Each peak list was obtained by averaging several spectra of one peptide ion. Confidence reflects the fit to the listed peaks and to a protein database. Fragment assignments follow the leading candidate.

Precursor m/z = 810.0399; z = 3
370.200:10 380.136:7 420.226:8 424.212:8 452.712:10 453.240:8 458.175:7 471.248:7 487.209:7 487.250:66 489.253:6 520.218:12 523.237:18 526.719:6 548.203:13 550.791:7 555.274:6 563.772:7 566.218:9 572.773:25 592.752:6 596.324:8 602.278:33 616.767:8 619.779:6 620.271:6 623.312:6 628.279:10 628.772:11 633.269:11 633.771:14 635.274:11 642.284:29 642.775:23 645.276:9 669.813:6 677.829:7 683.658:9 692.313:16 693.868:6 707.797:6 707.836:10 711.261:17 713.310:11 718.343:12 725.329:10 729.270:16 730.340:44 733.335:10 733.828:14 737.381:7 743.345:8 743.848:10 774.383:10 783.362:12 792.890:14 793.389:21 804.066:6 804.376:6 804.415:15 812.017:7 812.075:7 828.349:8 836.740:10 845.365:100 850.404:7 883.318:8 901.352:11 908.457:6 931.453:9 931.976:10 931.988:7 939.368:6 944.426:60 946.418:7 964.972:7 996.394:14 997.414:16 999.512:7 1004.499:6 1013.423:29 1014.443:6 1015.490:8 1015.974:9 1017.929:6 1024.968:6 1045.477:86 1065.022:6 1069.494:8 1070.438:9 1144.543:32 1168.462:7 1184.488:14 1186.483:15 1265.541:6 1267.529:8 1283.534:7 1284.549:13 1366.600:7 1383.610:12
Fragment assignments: y4 = 487.25, y5 +D = 602.28, y6 +Q = 730.34, y7 +D = 845.37, y8 +V = 944.43, y9 +T = 1045.48, y9++ = 523.24, y10 +V = 1144.54, y10++ = 572.77, y13++ +GNV = 707.84, y15++ +GI = 792.89, y16++ +N[Deamidated] = 850.40, y18++ +WY = 1024.97, y18+++ = 683.66, b3 +ESY = 380.14, b4 +W = 566.22, b5 +Y = 729.27, b7 +N[Deamidated]G = 901.35, b11 = 1284.55, b12 +V = 1383.61, y6-NH3 = 713.31, y7-NH3 = 828.35, y10-H2O++ = 563.77, y18-H2O++ = 1015.97, b4-H2O = 548.20, b5-H2O = 711.26, b7-H2O = 883.32, b8-H2O = 996.39, b10-NH3 = 1168.46, b11-NH3 = 1267.53, b12-NH3 = 1366.60, precursor-NH3+++ = 804.38, internal GNVV = 370.20, internal VDQD = 458.18, y15++ 13C = 793.39, b8-H2O 13C = 997.41
Possible peptides:
1. ESYWYN[Deamidated]GIGNVVTVDQDPNTR (95%)
Calculated monoisotopic mass: 2427.0979 Da
Share of listed intensity explained: 55%
Order taken from the database: E1-Y3, G9-V11, P18-R21

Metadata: Organism(s): Zea mays. Fragmentation type: CID.